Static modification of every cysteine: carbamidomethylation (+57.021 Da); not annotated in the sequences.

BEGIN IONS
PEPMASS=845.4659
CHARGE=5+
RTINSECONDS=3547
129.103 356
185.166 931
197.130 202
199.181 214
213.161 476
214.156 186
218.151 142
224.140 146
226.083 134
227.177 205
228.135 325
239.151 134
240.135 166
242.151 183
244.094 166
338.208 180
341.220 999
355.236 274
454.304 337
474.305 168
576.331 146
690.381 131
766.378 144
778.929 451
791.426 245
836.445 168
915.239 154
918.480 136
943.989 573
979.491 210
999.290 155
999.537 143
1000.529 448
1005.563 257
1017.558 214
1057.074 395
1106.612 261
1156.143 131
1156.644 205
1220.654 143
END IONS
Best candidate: IVQLLGQNEVDYRQKQVVILSQDSFYRVLTSEQKAK, probability 90%
Precursor mass error: +4.3 ppm
Matched intensity: 80%
Bond coverage: 15 of 35
Taxon: Homo sapiens
Residues whose order the peaks leave open: I1-V2, L5-D11, Y12-Q16, S21-Q22, S24-L29, S31-E32, Q33-K34, A35-K36
Identified fragments: y1-H2O (129.103); a2 (185.166); internal LL-CO (199.181); b2 (213.161); internal QL-CO (214.156); y2 (218.151); internal NE-H2O (226.083); internal LL (227.177); internal VQ (228.135); internal QL (242.151); internal NE (244.094); b3 (341.220); internal QLL (355.236); b4 (454.304); y4 (474.305); internal YRQK (576.331); y6 (690.381); y13^2 (778.929); y7 (791.426); y14^2 (836.445); y16^2 (943.989); y17^2 (1000.529); y25^3 (1005.563); y18^2 (1057.074); y19^2 (1106.612); y20^2 (1156.143); y20^2 M+1 (1156.644)

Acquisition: The sample comes from Homo sapiens. Protein digestion was performed with trypsin. Ions fragmented via HCD.